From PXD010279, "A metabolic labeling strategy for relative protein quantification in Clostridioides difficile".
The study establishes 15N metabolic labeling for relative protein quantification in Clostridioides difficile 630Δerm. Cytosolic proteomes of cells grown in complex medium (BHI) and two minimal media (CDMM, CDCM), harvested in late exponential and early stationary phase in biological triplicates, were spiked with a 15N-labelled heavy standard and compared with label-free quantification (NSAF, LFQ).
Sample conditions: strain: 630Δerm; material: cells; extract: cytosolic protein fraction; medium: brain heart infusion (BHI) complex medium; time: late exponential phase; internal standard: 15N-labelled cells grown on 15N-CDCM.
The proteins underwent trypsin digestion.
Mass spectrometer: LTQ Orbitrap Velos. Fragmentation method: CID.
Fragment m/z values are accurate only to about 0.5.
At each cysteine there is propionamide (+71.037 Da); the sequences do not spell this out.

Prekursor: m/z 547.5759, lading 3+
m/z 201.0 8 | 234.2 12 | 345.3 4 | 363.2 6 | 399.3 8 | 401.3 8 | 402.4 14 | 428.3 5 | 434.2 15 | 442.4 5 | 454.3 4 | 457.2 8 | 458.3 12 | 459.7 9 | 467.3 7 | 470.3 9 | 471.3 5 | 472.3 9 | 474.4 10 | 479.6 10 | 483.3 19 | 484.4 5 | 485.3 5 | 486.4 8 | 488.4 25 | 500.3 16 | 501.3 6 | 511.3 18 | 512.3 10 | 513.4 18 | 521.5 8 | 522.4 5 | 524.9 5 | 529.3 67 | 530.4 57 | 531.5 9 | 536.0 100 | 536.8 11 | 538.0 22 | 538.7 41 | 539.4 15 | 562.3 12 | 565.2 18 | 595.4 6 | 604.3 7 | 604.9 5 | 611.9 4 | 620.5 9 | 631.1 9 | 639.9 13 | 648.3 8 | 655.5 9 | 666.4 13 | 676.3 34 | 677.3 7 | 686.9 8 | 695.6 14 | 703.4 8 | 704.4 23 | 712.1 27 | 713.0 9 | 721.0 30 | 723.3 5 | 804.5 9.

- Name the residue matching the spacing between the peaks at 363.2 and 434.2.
  It works out to 71.0, which fits alanine (A) (residue mass 71.0).

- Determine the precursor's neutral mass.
  1639.706 Da, the result of (m/z minus 1.00728) times 3.

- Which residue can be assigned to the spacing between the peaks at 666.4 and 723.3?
  Observed 56.9, residue mass 57.0, matched to glycine (G).

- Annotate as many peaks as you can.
  234.2: y2+ +SK | 363.2: y3+ +E | 434.2: y4+ +A | 562.3: y5+ +Q | 676.3: y6+ +N | 804.5: y7+ +Q | 459.7: y8++ +N | 488.4: y9++ +G | 538.7: y10++ +T | 620.5: y11++ +Y | 721.0: y13++ +NS | 201.0: b2+ +AE | 565.2: b5+ +NSY | 666.4: b6+ +T | 723.3: b7+ +G | 483.3: b9++ +NQ | 604.3: b11++ +NQ | 639.9: b12++ +A | 704.4: b13++ +E | 345.3: y3-H2O+ | 648.3: b6-H2O+ | 474.4: b9-H2O++ | 595.4: b11-H2O++ | 677.3: y6+ M+1

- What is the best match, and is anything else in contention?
  AENSYTGNQNQAESK, 0.99

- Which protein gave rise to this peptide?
  Class III stress response-related ATPase, AAA+ superfamily (clpC, Q18CA9), residues 152 to 166.

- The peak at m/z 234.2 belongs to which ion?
  The signal at m/z 234.2 is annotated y2+: the last 2 residues (SK), charge 1+.

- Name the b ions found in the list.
  b2, b5, b6, b7, b9, b11, b12 and b13.